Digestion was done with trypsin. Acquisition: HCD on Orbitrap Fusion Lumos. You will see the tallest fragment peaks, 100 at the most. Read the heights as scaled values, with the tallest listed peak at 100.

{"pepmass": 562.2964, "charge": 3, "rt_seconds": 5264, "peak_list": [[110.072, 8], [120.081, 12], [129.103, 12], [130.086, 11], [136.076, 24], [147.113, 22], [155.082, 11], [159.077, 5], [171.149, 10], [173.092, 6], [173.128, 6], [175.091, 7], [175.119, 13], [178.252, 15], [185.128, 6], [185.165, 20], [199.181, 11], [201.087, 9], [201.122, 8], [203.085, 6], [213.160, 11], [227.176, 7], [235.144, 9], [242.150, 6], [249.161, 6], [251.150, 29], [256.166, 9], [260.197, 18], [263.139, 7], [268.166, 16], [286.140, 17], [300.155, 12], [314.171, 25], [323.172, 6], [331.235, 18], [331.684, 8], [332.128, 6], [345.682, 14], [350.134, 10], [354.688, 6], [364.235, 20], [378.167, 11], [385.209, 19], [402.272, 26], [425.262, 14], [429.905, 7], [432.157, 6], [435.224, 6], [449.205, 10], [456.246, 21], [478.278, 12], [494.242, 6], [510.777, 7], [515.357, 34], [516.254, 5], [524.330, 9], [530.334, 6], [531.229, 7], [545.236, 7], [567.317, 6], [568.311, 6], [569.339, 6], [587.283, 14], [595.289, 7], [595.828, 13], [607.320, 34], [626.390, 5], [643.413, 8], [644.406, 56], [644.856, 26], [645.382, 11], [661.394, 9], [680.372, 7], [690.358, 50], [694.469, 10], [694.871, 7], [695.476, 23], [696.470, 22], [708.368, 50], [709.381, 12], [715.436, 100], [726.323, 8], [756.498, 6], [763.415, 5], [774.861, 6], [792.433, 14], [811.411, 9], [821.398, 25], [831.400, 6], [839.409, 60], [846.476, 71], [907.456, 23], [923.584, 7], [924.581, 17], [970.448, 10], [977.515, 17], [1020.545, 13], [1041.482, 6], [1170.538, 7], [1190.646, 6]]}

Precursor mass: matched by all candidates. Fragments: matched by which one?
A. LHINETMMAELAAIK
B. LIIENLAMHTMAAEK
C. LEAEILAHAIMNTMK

LHINETMMAELAAIK (A). For the b and y ions, the match counts are 18 for A, 2 for B and 2 for C.

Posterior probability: 99%
Peaks accounted for: 110.07 (immonium H) | 129.10 (y1-H2O) | 130.09 (y1-NH3) | 147.11 (y1) | 173.09 (internal AE-CO) | 175.09 (internal MA-CO) | 185.13 (internal LA) | 201.09 (internal AE) | 203.09 (internal MA) | 251.15 (b2) | 256.17 (internal LAA) | 260.20 (y2) | 314.17 (internal AEL) | 331.24 (y3) | 332.13 (internal MAE) | 345.68 (b6-H2O++) | 354.69 (b6++) | 364.24 (b3) | 385.21 (internal AELA) | 402.27 (y4) | 478.28 (b4) | 515.36 (y5) | 607.32 (b5) | 626.39 (y6-H2O) | 680.37 (a6) | 690.36 (b6-H2O) | 708.37 (b6) | 715.44 (y7) | 811.41 (a7) | 821.40 (b7-H2O) | 839.41 (b7) | 846.48 (y8) | 970.45 (b8) | 977.52 (y9) | 1041.48 (b9) | 1170.54 (b10)
Apparently also in the isolation window: VIDAGGMIVTPGLIDMHVHLR (4+, m/z 561.81): 175.12 (y1) | 213.16 (b2) | 425.26 (y3) | 456.25 (b5) | 524.33 (y4) | 661.39 (y5) | 792.43 (y6) | 907.46 (y7) | 1020.55 (y8) | 1190.65 (y10)